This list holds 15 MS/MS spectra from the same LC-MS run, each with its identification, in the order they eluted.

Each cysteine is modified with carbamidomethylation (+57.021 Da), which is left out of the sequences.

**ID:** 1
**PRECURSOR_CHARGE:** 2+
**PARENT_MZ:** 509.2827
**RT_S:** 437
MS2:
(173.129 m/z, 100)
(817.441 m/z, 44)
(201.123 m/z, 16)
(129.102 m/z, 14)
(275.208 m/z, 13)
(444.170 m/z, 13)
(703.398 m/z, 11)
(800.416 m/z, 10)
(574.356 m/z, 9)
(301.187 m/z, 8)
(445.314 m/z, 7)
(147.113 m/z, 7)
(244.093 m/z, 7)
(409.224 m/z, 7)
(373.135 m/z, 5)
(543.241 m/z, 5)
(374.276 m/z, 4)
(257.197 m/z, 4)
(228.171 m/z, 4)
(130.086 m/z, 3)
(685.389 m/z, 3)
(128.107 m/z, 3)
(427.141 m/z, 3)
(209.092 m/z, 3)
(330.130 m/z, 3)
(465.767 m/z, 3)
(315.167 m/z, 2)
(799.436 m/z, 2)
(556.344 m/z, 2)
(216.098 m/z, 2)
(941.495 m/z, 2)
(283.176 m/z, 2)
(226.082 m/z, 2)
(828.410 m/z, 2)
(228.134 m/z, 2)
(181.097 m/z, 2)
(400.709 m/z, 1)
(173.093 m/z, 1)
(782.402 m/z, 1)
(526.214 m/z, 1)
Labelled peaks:
y1-H2O+	129.10
y1-NH3+	130.09
y1+	147.11
a2+	173.13
b2+	201.12
int(NE-CO)	216.10
int(NE-H2O)	226.08
int(LN)	228.13
int(VK)	228.17
int(NE)	244.09
y2-H2O+	257.20
y2+	275.21
b3+	315.17
int(EEA)	330.13
int(NEE)	373.14
y3+	374.28
y7-NH3++	400.71
y7++	409.22
int(NEEA)	444.17
y4+	445.31
y8++	465.77
y5-H2O+	556.34
y5+	574.36
y6-H2O+	685.39
y6+	703.40
y7-H2O+	799.44
y7-NH3+	800.42
y7+	817.44
First choice: SLNEEAVKK
Confidence in the match: very strong, 99%
Formula: C43H76N12O16 | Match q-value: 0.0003

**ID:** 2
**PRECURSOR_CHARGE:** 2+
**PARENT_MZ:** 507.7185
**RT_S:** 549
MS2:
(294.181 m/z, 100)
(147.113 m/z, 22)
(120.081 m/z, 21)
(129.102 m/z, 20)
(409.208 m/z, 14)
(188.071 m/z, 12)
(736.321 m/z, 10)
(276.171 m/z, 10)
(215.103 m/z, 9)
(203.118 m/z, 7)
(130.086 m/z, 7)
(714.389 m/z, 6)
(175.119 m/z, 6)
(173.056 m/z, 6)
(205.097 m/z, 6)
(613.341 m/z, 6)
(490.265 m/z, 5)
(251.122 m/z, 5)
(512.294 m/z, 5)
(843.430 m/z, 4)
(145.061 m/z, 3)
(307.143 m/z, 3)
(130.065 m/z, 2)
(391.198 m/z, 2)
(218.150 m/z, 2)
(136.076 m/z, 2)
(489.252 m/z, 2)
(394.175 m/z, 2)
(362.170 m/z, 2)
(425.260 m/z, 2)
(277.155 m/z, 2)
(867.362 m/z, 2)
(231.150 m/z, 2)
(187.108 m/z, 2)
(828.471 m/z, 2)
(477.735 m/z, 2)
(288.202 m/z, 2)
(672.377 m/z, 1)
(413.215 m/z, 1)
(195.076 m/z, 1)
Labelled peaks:
Imm-F	120.08
y1+	175.12
a2+	251.12
y8+	736.32
y9+	867.36
First choice: FMGSSSGADR
Confidence in the match: strong, 90%
Formula: C40H63N13O16S | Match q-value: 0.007

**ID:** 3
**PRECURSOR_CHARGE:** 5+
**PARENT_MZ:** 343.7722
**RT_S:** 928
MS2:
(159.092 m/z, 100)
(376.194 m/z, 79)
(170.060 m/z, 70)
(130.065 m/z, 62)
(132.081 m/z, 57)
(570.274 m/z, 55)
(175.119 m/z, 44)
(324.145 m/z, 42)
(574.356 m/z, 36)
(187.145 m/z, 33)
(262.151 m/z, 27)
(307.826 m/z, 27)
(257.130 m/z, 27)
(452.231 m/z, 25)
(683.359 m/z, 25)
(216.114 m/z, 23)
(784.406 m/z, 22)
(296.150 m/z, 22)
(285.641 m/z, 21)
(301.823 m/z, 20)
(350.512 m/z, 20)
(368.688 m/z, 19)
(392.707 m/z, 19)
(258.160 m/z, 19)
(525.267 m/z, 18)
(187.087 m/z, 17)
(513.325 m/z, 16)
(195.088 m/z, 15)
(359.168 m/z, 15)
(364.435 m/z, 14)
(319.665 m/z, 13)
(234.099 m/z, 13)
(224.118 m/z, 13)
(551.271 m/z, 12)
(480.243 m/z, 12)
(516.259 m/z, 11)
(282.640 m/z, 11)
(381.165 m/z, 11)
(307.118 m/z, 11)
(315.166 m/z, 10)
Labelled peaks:
Imm-W	159.09
y1+	175.12
int(GH)	195.09
a2+	216.11
y4++	257.13
y2+	262.15
y5++	285.64
int(WH-CO)	296.15
y8+++	307.83
int(WH)	324.15
y10+++	350.51
y3-NH3+	359.17
y3+	376.19
b3+	381.17
y7++	392.71
y8-H2O++	452.23
y10-H2O++	516.26
y10++	525.27
y5+	570.27
y6+	683.36
y7+	784.41
First choice: GWHWVGAHTLGHNSR
Confidence in the match: very strong, 99%
Formula: C77H107N27O19 | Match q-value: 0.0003

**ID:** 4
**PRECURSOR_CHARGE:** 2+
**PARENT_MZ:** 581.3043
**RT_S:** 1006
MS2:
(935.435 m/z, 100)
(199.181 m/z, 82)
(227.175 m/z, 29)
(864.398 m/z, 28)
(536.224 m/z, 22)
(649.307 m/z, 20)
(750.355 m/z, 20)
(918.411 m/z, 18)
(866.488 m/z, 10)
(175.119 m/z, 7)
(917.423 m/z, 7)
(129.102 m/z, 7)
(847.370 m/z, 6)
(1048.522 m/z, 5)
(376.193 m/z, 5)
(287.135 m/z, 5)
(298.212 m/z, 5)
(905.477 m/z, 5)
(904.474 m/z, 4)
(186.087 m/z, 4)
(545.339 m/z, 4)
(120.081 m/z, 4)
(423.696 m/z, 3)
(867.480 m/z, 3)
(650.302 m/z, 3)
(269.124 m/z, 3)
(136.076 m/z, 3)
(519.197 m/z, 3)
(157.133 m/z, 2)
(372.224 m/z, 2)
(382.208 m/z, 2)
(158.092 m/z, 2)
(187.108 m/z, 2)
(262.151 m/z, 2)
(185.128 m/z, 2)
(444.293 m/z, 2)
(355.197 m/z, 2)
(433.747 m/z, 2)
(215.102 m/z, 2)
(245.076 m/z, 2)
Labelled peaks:
int(IA-CO)	157.13
y1-NH3+	158.09
y1+	175.12
int(IA)	185.13
int(AN)	186.09
a2+	199.18
b2+	227.18
y2+	262.15
int(ANT-H2O)	269.12
int(ANT)	287.14
b3+	298.21
y3+	376.19
y7-H2O++	423.70
y4-NH3+	519.20
y4+	536.22
y5+	649.31
y6+	750.36
y7-NH3+	847.37
y7+	864.40
y8-H2O+	917.42
y8-NH3+	918.41
y8+	935.44
y9+	1048.52
First choice: LIANTLCNSR
Confidence in the match: very strong, 99%
Formula: C47H84N16O16S | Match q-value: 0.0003

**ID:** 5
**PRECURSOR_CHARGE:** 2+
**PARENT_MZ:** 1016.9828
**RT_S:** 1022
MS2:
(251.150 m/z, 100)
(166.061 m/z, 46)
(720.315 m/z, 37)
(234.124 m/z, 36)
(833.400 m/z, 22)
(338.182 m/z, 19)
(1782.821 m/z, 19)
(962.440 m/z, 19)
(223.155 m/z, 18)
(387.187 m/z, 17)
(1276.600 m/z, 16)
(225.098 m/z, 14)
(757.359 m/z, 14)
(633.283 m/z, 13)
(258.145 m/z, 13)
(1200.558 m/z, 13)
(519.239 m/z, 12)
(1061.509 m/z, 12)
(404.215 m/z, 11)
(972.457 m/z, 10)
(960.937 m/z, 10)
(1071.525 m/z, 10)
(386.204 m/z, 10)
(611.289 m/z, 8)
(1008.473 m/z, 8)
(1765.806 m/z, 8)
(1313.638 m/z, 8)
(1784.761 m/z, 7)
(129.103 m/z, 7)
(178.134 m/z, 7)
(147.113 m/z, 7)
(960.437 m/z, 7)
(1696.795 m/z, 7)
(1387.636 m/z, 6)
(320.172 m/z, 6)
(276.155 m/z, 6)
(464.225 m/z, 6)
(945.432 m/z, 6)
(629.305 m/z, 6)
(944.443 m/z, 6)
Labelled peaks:
y1-H2O+	129.10
y1+	147.11
a2+	223.16
int(HS)	225.10
b2+	251.15
y2-H2O+	258.15
y2+	276.16
b3-H2O+	320.17
b3+	338.18
y3-H2O+	386.20
y3-NH3+	387.19
y3+	404.22
b5-H2O+	464.23
y4+	519.24
b6-H2O+	611.29
b6+	629.31
y5+	633.28
y6+	720.32
b7+	757.36
y7+	833.40
y8-H2O+	944.44
y17++	960.44
y17++ iso1	960.94
y8+	962.44
b9+	972.46
precursor-NH3++	1008.47
y9+	1061.51
b10+	1071.53
b11+	1200.56
y11+	1276.60
b12+	1313.64
y12-NH3+	1387.64
y16-NH3+	1765.81
y16+	1782.82
First choice: IHSGSFQSQVELSNDQEK
Confidence in the match: very strong, 99%
Formula: C85H133N25O33 | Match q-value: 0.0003

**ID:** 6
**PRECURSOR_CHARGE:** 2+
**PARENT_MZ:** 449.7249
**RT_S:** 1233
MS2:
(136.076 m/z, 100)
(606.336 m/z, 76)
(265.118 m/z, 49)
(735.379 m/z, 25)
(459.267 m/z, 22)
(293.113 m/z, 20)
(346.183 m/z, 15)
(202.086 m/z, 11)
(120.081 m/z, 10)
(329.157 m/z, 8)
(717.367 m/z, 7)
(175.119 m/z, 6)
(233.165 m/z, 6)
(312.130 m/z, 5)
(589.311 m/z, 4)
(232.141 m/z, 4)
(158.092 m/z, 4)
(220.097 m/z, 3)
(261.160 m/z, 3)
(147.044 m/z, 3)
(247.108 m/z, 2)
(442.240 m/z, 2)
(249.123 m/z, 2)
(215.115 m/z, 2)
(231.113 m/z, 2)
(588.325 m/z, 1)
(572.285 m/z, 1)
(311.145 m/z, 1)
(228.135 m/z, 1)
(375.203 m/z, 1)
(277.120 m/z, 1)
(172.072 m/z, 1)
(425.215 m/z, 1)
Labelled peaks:
Imm-F	120.08
Imm-Y	136.08
y1-NH3+	158.09
int(NG)	172.07
y1+	175.12
y2-NH3+	215.12
int(LN)	228.14
y2+	232.14
int(FL-CO)	233.17
int(EF-CO)	249.12
int(FL)	261.16
a2+	265.12
int(EF)	277.12
b2+	293.11
y3-NH3+	329.16
y3+	346.18
int(FLN)	375.20
y4-NH3+	442.24
y4+	459.27
y5-NH3+	589.31
y5+	606.34
y6-H2O+	717.37
y6+	735.38
First choice: YEFLNGR
Confidence in the match: very strong, 99%
Formula: C41H59N11O12 | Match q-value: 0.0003

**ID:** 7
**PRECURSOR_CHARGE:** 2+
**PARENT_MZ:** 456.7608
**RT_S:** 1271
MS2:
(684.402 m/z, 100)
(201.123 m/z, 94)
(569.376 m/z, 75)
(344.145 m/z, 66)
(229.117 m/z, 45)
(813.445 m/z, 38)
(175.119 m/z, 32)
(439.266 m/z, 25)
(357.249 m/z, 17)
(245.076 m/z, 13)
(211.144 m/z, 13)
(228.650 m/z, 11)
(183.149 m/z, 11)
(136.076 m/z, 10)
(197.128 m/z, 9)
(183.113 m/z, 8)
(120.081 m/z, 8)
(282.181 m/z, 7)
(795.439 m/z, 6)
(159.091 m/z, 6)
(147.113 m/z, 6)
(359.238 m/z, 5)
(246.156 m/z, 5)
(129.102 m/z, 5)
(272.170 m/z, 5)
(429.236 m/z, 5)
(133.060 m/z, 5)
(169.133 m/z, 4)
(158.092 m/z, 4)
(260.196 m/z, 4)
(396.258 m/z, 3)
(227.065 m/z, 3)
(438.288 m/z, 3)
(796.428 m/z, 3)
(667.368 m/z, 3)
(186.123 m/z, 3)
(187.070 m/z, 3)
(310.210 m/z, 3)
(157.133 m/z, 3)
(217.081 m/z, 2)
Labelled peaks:
y1-NH3+	158.09
y1+	175.12
int(IP-CO)	183.15
a2+	201.12
int(IP)	211.14
int(ED-CO)	217.08
int(ED-H2O)	227.07
y4++	228.65
b2+	229.12
int(ED)	245.08
y2+	246.16
int(PLA)	282.18
b3+	344.15
y3+	359.24
y4-NH3+	439.27
y5+	569.38
b6+	667.37
y6+	684.40
y7-H2O+	795.44
y7+	813.45
First choice: VEDIPLAR
Confidence in the match: very strong, 99%
Formula: C40H69N11O13 | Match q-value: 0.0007

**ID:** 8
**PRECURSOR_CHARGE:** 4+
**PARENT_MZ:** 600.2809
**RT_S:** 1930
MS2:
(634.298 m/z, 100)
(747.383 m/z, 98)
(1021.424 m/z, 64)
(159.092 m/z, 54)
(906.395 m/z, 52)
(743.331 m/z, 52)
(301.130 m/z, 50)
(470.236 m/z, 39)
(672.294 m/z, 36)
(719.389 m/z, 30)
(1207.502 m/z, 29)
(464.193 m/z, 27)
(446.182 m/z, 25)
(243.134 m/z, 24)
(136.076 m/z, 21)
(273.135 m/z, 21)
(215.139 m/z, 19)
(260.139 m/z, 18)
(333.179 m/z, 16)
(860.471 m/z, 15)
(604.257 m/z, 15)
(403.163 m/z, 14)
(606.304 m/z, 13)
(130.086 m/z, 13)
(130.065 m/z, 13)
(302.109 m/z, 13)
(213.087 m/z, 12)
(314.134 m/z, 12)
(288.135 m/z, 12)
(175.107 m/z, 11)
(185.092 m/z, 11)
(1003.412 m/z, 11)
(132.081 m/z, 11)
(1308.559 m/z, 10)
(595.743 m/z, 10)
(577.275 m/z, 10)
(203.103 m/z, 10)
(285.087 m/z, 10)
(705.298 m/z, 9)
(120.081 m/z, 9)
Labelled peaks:
y1-NH3+	130.09
Imm-Y	136.08
Imm-W	159.09
int(TT-CO)	175.11
int(TT-H2O)	185.09
int(TT)	203.10
int(IE-CO)	215.14
int(IE)	243.13
int(TW-CO)	260.14
a2+	273.14
int(TW)	288.14
b2+	301.13
y3+	333.18
int(TWD)	403.16
b3-H2O+	446.18
b3+	464.19
y4+	470.24
b4+	577.28
y10-NH3++	595.74
y10++	604.26
a5+	606.30
b5+	634.30
y6+	672.29
y12++	705.30
a6+	719.39
y7+	743.33
b6+	747.38
b7+	860.47
y8+	906.40
y9-H2O+	1003.41
y9+	1021.42
y10+	1207.50
y11+	1308.56
First choice: HYYIGIIETTWDYASDHGEK
Confidence in the match: very strong, 99%
Formula: C110H152N26O35 | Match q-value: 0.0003

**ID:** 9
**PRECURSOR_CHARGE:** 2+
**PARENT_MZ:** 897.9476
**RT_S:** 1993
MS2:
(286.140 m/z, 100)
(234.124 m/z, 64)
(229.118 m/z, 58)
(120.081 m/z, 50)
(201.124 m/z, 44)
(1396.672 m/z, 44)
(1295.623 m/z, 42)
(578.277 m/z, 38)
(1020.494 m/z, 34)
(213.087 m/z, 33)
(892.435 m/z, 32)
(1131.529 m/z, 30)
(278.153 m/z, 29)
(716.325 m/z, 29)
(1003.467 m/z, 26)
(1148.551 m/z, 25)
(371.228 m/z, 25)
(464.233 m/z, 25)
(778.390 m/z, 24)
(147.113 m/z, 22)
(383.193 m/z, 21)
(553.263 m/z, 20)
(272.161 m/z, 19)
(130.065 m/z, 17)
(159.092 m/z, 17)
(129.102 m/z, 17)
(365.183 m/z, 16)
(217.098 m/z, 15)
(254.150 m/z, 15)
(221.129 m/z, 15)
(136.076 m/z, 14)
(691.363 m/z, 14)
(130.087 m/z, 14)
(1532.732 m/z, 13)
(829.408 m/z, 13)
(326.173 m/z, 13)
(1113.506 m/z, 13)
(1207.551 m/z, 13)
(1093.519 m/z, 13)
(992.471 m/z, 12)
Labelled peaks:
Imm-F	120.08
y1-H2O+	129.10
y1-NH3+	130.09
y1+	147.11
Imm-W	159.09
a2+	201.12
b2+	229.12
int(GLT-H2O)	254.15
int(GLT)	272.16
y2+	278.15
b3+	286.14
y3+	464.23
y4+	578.28
y5+	691.36
y6+	778.39
y7+	892.44
y8-NH3+	1003.47
y8+	1020.49
y9-NH3+	1131.53
y9+	1148.55
y10+	1295.62
y11+	1396.67
First choice: VEGLTFQQNSLNWMK
Confidence in the match: very strong, 99%
Formula: C80H123N21O24S | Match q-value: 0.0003

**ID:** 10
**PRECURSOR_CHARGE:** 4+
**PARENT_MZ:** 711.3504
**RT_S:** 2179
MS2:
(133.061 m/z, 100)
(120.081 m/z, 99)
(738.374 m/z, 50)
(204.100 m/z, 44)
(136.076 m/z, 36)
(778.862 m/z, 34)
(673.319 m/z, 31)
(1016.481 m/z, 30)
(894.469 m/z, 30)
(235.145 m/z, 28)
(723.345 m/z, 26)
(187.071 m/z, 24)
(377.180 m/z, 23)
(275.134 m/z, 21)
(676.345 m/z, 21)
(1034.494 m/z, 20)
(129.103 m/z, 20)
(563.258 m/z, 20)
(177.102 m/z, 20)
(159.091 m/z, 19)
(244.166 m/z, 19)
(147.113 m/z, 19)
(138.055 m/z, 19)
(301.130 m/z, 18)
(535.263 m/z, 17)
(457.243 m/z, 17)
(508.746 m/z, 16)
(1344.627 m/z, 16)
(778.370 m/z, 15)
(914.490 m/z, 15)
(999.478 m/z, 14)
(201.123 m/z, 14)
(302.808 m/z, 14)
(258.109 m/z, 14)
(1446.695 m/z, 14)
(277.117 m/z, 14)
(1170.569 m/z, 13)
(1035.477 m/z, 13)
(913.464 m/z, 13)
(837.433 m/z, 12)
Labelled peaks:
Imm-F	120.08
y1-H2O+	129.10
Imm-Y	136.08
y1+	147.11
int(FE)	277.12
y3+	457.24
y5+	673.32
y12++	723.35
b7+	738.37
y13-H2O++	778.37
y13-NH3++	778.86
b8+	837.43
b9+	894.47
y7+	914.49
b11+	1170.57
y11+	1344.63
First choice: VPANLENVGFEVQTAEDDLKTDFYK
Confidence in the match: strong, 90%
Formula: C127H192N30O44 | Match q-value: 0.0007

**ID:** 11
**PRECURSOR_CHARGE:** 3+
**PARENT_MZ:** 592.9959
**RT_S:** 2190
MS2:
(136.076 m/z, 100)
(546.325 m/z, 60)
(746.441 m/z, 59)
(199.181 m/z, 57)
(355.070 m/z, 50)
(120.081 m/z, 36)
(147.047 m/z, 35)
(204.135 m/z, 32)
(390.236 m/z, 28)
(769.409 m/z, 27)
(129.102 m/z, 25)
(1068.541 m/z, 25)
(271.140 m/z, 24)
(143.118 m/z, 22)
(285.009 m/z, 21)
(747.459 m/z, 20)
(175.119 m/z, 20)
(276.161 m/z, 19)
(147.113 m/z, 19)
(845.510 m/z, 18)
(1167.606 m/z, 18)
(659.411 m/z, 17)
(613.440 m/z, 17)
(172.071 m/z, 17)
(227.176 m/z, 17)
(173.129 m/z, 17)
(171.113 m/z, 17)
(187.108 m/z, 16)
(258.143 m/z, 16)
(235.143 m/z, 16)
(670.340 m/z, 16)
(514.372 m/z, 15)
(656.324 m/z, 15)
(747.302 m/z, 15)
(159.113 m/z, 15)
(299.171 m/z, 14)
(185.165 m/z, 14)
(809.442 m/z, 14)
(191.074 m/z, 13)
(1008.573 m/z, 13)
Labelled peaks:
y1-H2O+	129.10
Imm-Y	136.08
a2+	143.12
y1+	147.11
b2+	171.11
y2-NH3+	187.11
y2+	204.14
int(SLG)	258.14
b4+	299.17
y4+	390.24
y6+	546.33
y7+	659.41
b7+	670.34
y8+	746.44
b8+	769.41
y9+	845.51
y10+	1008.57
First choice: IGGAIEEVYVSLGVSVGK
Confidence in the match: very strong, 99%
Formula: C80H133N19O26 | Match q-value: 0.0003

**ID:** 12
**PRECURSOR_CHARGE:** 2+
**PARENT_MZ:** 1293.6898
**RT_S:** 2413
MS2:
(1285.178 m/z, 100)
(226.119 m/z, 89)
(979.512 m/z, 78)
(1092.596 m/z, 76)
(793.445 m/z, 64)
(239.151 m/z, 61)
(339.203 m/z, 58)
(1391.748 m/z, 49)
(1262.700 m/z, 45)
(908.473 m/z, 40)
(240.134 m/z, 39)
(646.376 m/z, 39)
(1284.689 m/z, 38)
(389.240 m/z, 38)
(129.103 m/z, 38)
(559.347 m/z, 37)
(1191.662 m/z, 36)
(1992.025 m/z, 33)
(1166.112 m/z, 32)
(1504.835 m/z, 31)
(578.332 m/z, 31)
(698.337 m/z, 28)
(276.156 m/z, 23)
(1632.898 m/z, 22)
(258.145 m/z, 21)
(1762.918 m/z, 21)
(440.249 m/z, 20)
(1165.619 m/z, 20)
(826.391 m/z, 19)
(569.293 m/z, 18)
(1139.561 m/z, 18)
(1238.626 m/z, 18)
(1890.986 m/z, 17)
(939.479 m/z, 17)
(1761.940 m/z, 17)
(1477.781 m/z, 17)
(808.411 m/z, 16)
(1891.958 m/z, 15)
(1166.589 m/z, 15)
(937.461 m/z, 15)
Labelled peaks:
y1-H2O+	129.10
int(PQ)	226.12
b2-H2O+	239.15
b2-NH3+	240.13
y2-H2O+	258.15
y2+	276.16
int(PQI)	339.20
y3+	389.24
int(PQIT)	440.25
y5+	559.35
int(PQITE)	569.29
b5-NH3+	578.33
y6+	646.38
int(PQITEE)	698.34
y7+	793.45
b7-NH3+	808.41
y8+	908.47
b8-NH3+	937.46
y9+	979.51
y10+	1092.60
y21++	1165.62
y21++ iso1	1166.11
y11+	1191.66
y12+	1262.70
precursor-H2O++	1284.69
precursor-NH3++	1285.18
y13+	1391.75
y14+	1504.84
y15+	1632.90
y16+	1761.94
y17+	1890.99
y18+	1992.03
First choice: QKPQITEEQLEAVIADFSGLLEK
Confidence in the match: very strong, 99%
Formula: C115H188N28O39 | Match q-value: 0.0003

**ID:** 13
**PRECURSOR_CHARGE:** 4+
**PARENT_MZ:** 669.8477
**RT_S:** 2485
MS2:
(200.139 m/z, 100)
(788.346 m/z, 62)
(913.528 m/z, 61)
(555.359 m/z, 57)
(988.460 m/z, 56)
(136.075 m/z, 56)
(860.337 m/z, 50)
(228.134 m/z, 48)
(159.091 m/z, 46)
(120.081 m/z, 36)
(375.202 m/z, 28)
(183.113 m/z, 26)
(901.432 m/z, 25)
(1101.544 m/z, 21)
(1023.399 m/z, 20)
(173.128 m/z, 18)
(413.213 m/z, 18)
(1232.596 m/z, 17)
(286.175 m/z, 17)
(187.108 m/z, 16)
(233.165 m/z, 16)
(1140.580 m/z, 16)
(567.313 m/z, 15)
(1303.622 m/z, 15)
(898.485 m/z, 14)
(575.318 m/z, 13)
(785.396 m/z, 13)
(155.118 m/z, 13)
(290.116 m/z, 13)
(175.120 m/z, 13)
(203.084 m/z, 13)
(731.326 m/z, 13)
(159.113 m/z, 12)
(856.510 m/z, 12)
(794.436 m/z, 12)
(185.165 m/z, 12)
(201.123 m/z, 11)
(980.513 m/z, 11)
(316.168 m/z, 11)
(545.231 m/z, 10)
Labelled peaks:
Imm-F	120.08
int(VS-CO)	159.11
int(IS-CO)	173.13
y1+	175.12
int(IS-H2O)	183.11
int(VS)	187.11
a2+	200.14
int(IS)	201.12
int(MA)	203.08
b2+	228.13
int(SMA)	290.12
int(MAL)	316.17
b3+	375.20
b5+	575.32
y6+	731.33
y7+	788.35
y8+	901.43
y9+	988.46
y10+	1101.54
y11+	1232.60
y12+	1303.62
First choice: NIFISPVSISMALAMLSLGTCGHTR
Confidence in the match: strong, 90%
Formula: C116H194N32O34S3 | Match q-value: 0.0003

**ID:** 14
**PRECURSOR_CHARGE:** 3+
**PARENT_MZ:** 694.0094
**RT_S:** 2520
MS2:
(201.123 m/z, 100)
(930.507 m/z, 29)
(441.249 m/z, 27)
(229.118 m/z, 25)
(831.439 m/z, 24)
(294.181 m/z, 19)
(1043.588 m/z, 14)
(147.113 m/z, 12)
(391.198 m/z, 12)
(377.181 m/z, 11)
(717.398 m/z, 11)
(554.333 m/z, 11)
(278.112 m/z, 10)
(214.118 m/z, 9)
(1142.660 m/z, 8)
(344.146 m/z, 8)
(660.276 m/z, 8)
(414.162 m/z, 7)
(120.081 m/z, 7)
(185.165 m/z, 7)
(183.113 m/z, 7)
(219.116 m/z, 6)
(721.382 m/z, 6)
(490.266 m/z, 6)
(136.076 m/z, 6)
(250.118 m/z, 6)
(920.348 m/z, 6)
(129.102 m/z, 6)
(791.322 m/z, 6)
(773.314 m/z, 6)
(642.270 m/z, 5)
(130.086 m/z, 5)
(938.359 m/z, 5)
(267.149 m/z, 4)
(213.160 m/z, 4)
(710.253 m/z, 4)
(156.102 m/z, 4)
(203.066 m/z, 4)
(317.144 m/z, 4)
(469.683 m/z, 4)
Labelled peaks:
Imm-F	120.08
y1-H2O+	129.10
y1-NH3+	130.09
Imm-Y	136.08
y1+	147.11
int(VL-CO)	185.17
a2+	201.12
int(DS)	203.07
int(VL)	213.16
int(VN)	214.12
b2+	229.12
int(NY-CO)	250.12
int(NY)	278.11
y2+	294.18
int(SQT)	317.14
b3+	344.15
int(VNY)	377.18
int(NYI)	391.20
y3+	441.25
int(LVNY)	490.27
y4+	554.33
b6-H2O+	642.27
b6+	660.28
y5+	717.40
b7-H2O+	773.31
b7+	791.32
y6+	831.44
b8-H2O+	920.35
y7+	930.51
b8+	938.36
y8+	1043.59
y9+	1142.66
First choice: DLDSQTMM(+15.99)VLVNYIFFK
Confidence in the match: very strong, 98%
Formula: C95H146N20O28S2 | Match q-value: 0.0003

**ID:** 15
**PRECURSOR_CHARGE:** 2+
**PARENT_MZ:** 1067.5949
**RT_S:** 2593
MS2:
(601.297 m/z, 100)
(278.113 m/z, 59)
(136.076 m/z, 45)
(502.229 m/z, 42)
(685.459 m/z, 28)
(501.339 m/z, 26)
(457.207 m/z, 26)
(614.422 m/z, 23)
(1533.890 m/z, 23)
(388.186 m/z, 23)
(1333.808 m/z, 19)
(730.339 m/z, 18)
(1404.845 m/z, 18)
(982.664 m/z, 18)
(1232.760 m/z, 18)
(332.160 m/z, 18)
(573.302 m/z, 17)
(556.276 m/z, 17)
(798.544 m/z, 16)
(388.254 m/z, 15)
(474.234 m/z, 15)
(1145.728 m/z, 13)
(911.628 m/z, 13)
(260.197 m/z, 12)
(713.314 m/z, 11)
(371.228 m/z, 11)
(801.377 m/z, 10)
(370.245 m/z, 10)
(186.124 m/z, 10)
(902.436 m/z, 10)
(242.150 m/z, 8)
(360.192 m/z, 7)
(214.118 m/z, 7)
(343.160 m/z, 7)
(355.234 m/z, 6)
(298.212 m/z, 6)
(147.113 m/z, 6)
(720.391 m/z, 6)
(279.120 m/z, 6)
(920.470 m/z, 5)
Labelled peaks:
Imm-Y	136.08
y1+	147.11
int(NV-CO)	186.12
int(NV)	214.12
int(LQ)	242.15
y2+	260.20
int(YN)	278.11
int(ALL)	298.21
int(NVE)	343.16
int(LLQ)	355.23
a3+	360.19
y3-H2O+	370.25
y3-NH3+	371.23
b3+	388.19
y3+	388.25
a4+	474.23
y4+	501.34
b4+	502.23
a5+	573.30
b5+	601.30
y5+	614.42
y6+	685.46
b6-NH3+	713.31
b6+	730.34
y7+	798.54
b7+	801.38
y8+	911.63
y9+	982.66
y10+	1145.73
y11+	1232.76
y12+	1333.81
y13+	1404.85
y14+	1533.89
First choice: (-17.03)-QLYNVEATSYALLALLQLK
Confidence in the match: very strong, 99%
Formula: C100H160N22O29 | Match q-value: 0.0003

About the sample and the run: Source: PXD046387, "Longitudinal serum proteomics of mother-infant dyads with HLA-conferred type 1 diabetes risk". This one is from Homo sapiens. Recorded for this sample: material: cord blood serum; clinical group: HLA-conferred type 1 diabetes risk; time: birth. Proteins were cut into peptides with trypsin. MS/MS on Q Exactive HF, fragmentation by HCD.